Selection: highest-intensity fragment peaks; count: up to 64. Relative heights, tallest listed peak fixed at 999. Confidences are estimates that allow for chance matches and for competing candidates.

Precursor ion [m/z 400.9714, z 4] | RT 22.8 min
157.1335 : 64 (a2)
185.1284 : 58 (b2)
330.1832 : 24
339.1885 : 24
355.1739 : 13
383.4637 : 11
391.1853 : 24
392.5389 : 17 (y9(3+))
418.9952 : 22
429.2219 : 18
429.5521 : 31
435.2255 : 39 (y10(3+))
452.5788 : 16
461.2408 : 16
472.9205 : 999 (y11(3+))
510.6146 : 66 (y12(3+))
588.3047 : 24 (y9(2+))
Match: ALLQHENEVVHRR
Certainty: good, 90%
PTMs: none
Chemical formula: C68H113N25O20
Calculated mass: 1599.8594 Da
Explained intensity: 86%
Cleavages seen: 4 of 12
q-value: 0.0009
Source protein: Pericentrin (Pcnt, P48725)
Protein positions: 1423-1435
Species: Mus musculus
Neutral mass: 1599.856 Da
Stretches of unproven order: H5-R13

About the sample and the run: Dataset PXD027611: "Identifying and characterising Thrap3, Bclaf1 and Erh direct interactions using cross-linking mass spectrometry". Species: Mus musculus. The sample: strain: mouse embryonic stem cells; material: nuclear extract; treatment: DSSO cross-linking; extract: anti-ARID1A immunoprecipitation, high-pH reversed-phase fractionated. Enzyme: trypsin. Which instrument and fragmentation? Orbitrap Fusion Lumos and CID.